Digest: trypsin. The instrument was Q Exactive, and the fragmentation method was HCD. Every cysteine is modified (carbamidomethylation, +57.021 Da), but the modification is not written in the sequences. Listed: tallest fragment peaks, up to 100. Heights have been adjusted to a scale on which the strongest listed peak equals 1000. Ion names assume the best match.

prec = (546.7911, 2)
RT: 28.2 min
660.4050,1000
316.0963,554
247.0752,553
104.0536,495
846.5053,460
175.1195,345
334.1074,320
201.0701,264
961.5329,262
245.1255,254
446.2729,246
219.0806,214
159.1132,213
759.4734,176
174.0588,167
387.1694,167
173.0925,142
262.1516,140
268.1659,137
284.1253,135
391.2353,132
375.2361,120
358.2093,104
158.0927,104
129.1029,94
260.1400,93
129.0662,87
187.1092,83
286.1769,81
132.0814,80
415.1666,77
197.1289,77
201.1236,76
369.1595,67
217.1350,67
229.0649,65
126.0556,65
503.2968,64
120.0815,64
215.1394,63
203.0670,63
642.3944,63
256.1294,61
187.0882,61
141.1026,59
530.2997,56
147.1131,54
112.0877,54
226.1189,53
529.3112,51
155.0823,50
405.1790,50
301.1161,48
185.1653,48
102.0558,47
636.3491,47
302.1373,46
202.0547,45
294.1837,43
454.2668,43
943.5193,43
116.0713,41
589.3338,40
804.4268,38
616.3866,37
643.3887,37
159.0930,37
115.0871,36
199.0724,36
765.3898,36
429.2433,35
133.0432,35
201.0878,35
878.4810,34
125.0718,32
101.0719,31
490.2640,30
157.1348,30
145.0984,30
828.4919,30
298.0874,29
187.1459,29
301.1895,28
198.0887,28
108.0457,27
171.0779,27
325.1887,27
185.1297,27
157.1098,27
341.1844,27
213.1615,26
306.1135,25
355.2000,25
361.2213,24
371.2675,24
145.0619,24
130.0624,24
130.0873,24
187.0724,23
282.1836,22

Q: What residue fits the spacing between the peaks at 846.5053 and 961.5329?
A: Observed difference: 115.0276. Matching residue: aspartate (D). Residue mass: 115.0269.

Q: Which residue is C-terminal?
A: Arginine, R.

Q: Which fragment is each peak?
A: 175.1195 y1 +R; 262.1516 y2 +S; 375.2361 y3 +L; 446.2729 y4 +A; 660.4050 y6 +IT; 759.4734 y7 +V; 846.5053 y8 +S; 961.5329 y9 +D; 247.0752 b2 +MD; 334.1074 b3 +S; 157.1098 y1-H2O; 158.0927 y1-NH3; 245.1255 y2-NH3; 358.2093 y3-NH3; 429.2433 y4-NH3; 529.3112 y5-H2O; 530.2997 y5-NH3; 642.3944 y6-H2O; 828.4919 y8-H2O; 943.5193 y9-H2O; 229.0649 b2-H2O; 316.0963 b3-H2O; 415.1666 b4-H2O; 219.0806 a2; 306.1135 a3; 145.0984 internal TA-CO; 155.0823 internal TA-H2O; 157.1348 internal AL-CO; 159.1132 internal SV-CO; 173.0925 internal TA; 185.1297 internal AL; 185.1653 internal VI-CO; 187.1092 internal SV; 187.1459 internal IT-CO; 197.1289 internal IT-H2O; 201.1236 internal LS; 203.0670 internal DS; 213.1615 internal VI; 215.1394 internal IT; 268.1659 internal ITA-H2O; 284.1253 internal DSV-H2O; 286.1769 internal ITA; 302.1373 internal DSV; 104.0536 M immonium; 112.0877 R-NH3 immonium

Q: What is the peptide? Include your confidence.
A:
- MDSVITALSR: confident

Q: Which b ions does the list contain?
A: b2 and b3.

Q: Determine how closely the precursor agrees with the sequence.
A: By calculation the m/z is 546.7895, which means an error of +2.9 ppm.

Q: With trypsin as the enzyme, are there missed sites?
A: No missed sites.

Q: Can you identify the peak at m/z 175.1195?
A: m/z 175.1195 is due to y1, that is, the last residue (R), charge 1+.